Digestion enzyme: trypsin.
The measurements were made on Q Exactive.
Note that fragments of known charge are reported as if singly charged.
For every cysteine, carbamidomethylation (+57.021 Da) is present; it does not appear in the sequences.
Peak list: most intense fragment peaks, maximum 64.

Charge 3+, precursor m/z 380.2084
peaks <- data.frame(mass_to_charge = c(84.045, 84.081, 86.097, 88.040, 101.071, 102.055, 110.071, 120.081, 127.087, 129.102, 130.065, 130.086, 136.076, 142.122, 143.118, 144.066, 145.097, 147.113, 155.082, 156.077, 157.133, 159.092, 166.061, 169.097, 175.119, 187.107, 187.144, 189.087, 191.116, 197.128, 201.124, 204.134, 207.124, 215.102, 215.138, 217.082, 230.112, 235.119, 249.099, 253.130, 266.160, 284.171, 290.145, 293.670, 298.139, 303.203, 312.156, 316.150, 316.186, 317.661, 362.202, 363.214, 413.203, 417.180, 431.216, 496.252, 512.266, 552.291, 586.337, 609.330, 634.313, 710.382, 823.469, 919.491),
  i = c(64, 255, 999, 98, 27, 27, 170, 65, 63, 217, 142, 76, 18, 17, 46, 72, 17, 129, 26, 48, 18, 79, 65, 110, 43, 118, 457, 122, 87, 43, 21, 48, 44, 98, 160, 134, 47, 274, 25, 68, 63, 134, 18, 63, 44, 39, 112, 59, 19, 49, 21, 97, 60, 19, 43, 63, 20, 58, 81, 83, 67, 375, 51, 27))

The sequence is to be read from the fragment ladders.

Precursor (3+) at m/z 380.2084: neutral mass 1137.603 Da.

Beginning at water plus a proton (19.018), read the y ions from the C-terminus:
y1 147.113: +128.095 = K
y2 284.171: +137.058 = H
y4 496.252: +212.081 = a gap that may be D + P (this step gives no order)
y5 609.330: +113.078 = L/I
y6 710.382: +101.052 = T
y7 823.469: +113.087 = L/I
Delta mass, final y ion to intact peptide (MH+): 315.14 = a gap that may be E + W (this step gives no order)

b series, N-terminal end first, starting from the mass of a proton (1.007):
b2 215.102: +214.095 = a gap that may be D + V (this step gives no order)
b3 316.150: +101.048 = T

These singly charged ions give only part of the sequence: {214.095}TLTL{212.081}HK. Leu and Ile weigh the same, so both are written L.

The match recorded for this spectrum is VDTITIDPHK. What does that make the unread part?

214.095 = VD (calculated 214.095)
212.081 = DP (calculated 212.080)
Whole peptide: calculated 1137.603 Da, measured 1137.603.

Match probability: 99%
Explained peaks:
| m/z | ion |
|---|---|
| 84.081 | imm K-NH3 |
| 86.097 | imm L/I |
| 88.040 | imm D |
| 110.071 | imm H |
| 129.102 | y1-H2O |
| 130.086 | y1-NH3 |
| 147.113 | y1 |
| 187.107 | a2 |
| 191.116 | y3++ |
| 215.102 | b2 |
| 266.160 | y2-H2O |
| 284.171 | y2 |
| 298.139 | b3-H2O |
| 316.150 | b3 |
| 316.186 | internal TIT |
| 363.214 | y3-H2O |
| 431.216 | internal DTIT |
| 496.252 | y4 |
| 512.266 | b5-H2O |
| 609.330 | y5 |
| 710.382 | y6 |
| 823.469 | y7 |